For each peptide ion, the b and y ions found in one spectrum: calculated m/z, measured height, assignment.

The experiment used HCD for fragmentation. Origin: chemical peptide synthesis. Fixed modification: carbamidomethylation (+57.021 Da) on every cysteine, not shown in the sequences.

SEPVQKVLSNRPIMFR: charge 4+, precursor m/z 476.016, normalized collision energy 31
175.119	89	y1+
217.082	259	b2+
322.187	14	y2+
378.546	9	y9+++
410.237	10	y6++
453.228	8	y3+
467.258	36	y7++
484.774	14	b9++
496.954	49	y12+++
510.774	230	y8++
529.977	265	y13+++
562.328	999	y14+++
567.316	408	y9++
616.850	307	y10++
663.365	49	y5+
680.898	296	y11++
744.927	479	y12++
794.461	114	y13++

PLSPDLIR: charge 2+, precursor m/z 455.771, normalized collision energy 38
175.119	351	y1+
211.144	467	b2+
288.203	66	y2+
298.176	151	b3+
307.187	90	y5++
350.703	11	y6++
401.287	573	y3+
516.314	157	y4+
613.367	540	y5+
700.399	999	y6+
813.483	500	y7+

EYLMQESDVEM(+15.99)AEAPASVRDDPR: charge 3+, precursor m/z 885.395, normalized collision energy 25
175.119	7	y1+
272.172	999	y2+
293.113	225	b2+
379.201	12	y6++
387.199	12	y3+
406.197	207	b3+
502.226	15	y4+
506.762	64	y9++
537.238	48	b4+
542.281	49	y10++
606.802	20	y11++
642.321	27	y12++
665.296	37	b5+
715.838	37	y13++
780.360	87	y14++
794.339	44	b6+
829.894	86	y15++
881.371	9	b7+
887.407	101	y16++
930.923	364	y17++
995.445	457	y18++
1059.474	415	y19++
1083.554	7	y10+
1095.466	27	b9+
1124.994	331	y20++
1181.536	129	y21++
1192.007	56	b21++
1224.509	12	b10+
1371.544	9	b11+
1442.581	9	b12+
1571.624	18	b13+
1642.661	28	b14+

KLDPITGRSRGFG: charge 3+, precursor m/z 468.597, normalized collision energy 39
223.108	6	y2+
242.186	6	b2+
340.185	16	y6++
357.213	15	b3+
368.696	12	y7++
419.220	18	y8++
436.230	4	y4+
454.266	6	b4+
475.762	23	y9++
523.262	20	y5+
524.288	999	y10++
581.802	63	y11++
638.344	70	y12++
736.385	7	y7+
837.433	14	y8+
950.517	3	y9+

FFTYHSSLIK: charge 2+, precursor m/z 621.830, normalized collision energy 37
147.113	999	y1+
260.197	455	y2+
295.144	729	b2+
342.706	199	y6++
373.281	100	y3+
396.192	212	b3+
424.237	145	y7++
435.693	35	b7++
460.313	275	y4+
474.761	160	y8++
547.345	810	y5+
548.295	43	y9++
684.404	884	y6+
696.314	125	b5+
783.346	83	b6+
847.467	490	y7+
870.378	111	b7+
948.515	782	y8+
983.462	144	b8+
1095.583	125	y9+
1096.546	62	b9+

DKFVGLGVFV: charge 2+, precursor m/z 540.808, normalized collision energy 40
118.086	466	y1+
244.129	139	b2+
265.155	999	y2+
391.198	217	b3+
490.266	137	b4+
547.287	123	b5+
660.372	91	b6+
717.393	351	b7+
816.461	179	b8+

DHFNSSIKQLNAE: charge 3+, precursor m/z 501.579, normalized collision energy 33
148.060	999	y1+
219.098	316	y2+
253.093	595	b2+
301.122	40	b5++
333.140	18	y3+
400.162	265	b3+
495.267	20	y9++
514.204	216	b4+
529.257	155	b9++
585.799	92	b10++
601.237	177	b5+
642.820	53	b11++
688.269	142	b6+
702.378	65	y6+
801.353	165	b7+
815.462	17	y7+
929.448	80	b8+

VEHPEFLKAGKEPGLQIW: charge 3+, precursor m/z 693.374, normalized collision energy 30
205.097	836	y1+
229.118	96	b2+
296.640	4	b5++
318.181	480	y2+
366.177	999	b3+
370.174	10	b6++
426.716	12	b7++
446.240	20	y3+
463.230	5	b4+
490.764	11	b8++
526.282	37	b9++
549.801	4	y10++
554.793	6	b10++
559.324	5	y4+
592.273	56	b5+
613.848	8	y11++
616.345	84	y5+
618.840	19	b11++
670.390	10	y12++
683.362	66	b12++
713.398	63	y6+
739.341	113	b6+
743.924	7	y13++
760.399	26	b14++
808.446	15	y14++
816.941	146	b15++
852.425	152	b7+
856.972	87	y15++
880.970	489	b16++
925.502	28	y16++
937.512	155	b17++
980.520	22	b8+
1027.557	25	y9+
1051.557	12	b9+
1098.594	40	y10+
1226.689	11	y11+
1236.674	13	b11+
1365.716	18	b12+

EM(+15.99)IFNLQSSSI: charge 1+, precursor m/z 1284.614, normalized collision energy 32
277.085	999	b2+
390.169	809	b3+
521.257	102	y5+
537.238	218	b4+
651.281	244	b5+
764.365	342	b6+

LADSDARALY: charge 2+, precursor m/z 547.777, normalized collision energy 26
182.081	385	y1+
185.128	915	b2+
295.165	69	y2+
300.155	254	b3+
365.180	25	b7++
366.202	12	y3+
387.187	62	b4+
398.203	7	y7++
400.698	204	b8++
455.717	30	y8++
457.241	149	b9++
491.235	32	y9++
502.214	55	b5+
522.303	55	y4+
573.251	7	b6+
593.341	207	y5+
708.367	158	y6+
729.353	98	b7+
795.400	263	y7+
800.390	170	b8+
910.427	999	y8+
913.474	211	b9+
981.464	333	y9+